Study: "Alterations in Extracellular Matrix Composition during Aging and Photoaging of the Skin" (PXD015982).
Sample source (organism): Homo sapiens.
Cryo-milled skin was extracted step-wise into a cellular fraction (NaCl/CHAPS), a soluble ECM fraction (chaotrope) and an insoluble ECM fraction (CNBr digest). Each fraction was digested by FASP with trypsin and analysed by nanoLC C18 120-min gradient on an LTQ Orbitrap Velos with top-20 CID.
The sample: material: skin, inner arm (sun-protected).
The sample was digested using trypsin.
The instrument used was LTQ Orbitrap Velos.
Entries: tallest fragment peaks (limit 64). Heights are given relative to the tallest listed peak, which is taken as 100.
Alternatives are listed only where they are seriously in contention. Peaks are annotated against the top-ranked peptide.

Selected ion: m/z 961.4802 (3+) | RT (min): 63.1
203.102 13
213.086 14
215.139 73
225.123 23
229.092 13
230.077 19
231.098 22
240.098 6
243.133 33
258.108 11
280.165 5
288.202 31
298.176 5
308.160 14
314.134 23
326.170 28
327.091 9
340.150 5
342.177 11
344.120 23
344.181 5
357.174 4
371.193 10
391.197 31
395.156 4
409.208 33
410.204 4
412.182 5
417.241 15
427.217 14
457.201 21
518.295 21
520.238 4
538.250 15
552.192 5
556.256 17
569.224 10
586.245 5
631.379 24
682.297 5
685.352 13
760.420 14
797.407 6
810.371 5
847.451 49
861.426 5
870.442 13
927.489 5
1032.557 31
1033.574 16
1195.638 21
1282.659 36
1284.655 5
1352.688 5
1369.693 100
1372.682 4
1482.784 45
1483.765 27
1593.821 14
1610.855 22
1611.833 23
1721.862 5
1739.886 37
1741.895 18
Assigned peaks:
int. TT: 203.102
int. TE-H2O: 213.086
a2: 215.139
b2-H2O: 225.123
int. NN: 229.092
int. DN: 230.077
int. TE: 231.098
int. EQ-H2O: 240.098
b2: 243.133
int. EQ: 258.108
y2: 288.202
b3-H2O: 326.170
int. NNI: 342.177
int. DNN: 344.120
b3: 344.181
int. NIE: 357.174
int. IEQ: 371.193
y3: 417.241
b4-H2O: 427.217
int. IDNN: 457.201
y4: 518.295
b5-H2O: 556.256
y5: 631.379
y11(2+): 685.352
y6: 760.420
y13-NH3(2+): 797.407
y7: 847.451
y14-H2O(2+): 861.426
y14(2+): 870.442
y8: 1032.557
y9: 1195.638
y10: 1282.659
y11: 1369.693
y12: 1482.784
y13-NH3: 1593.821
y13: 1610.855
y14-H2O: 1721.862
y14: 1739.886
Assignment: ELTTEIDNNIEQISSYK[Carbamidomethyl]SEITELR [0.90]
Modified residues: carbamidomethylation on K17
Explained intensity: 75%
Cleavages seen: 15 of 23
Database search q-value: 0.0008
Species: Homo sapiens
Measured neutral mass: 2881.419 Da